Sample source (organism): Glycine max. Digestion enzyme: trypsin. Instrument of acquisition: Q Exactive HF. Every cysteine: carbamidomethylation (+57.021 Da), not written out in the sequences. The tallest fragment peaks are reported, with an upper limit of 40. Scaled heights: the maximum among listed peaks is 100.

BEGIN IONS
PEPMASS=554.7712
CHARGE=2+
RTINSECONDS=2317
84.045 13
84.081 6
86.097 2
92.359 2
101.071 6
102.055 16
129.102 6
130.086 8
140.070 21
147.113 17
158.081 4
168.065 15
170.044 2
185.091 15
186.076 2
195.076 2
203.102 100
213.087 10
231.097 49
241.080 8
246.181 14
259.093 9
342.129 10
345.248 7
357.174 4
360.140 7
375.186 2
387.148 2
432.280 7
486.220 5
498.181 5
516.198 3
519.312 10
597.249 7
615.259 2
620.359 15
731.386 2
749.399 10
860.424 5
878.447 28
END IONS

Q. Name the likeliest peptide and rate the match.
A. TEEETSSVVK
Posterior probability: 99%
Alternative assignments: none close

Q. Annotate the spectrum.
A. 84.045 immonium E-H2O, 84.081 immonium K-NH3, 102.055 immonium E, 129.102 y1-H2O, 130.086 y1-NH3, 147.113 y1, 203.102 a2, 213.087 b2-H2O, 231.097 b2, 241.080 int EE-H2O, 246.181 y2, 259.093 int EE, 342.129 b3-H2O, 345.248 y3, 360.140 b3, 375.186 int TSSV, 432.280 y4, 519.312 y5, 620.359 y6, 731.386 y7-H2O, 749.399 y7, 860.424 y8-H2O, 878.447 y8

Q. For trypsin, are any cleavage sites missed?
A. It has none.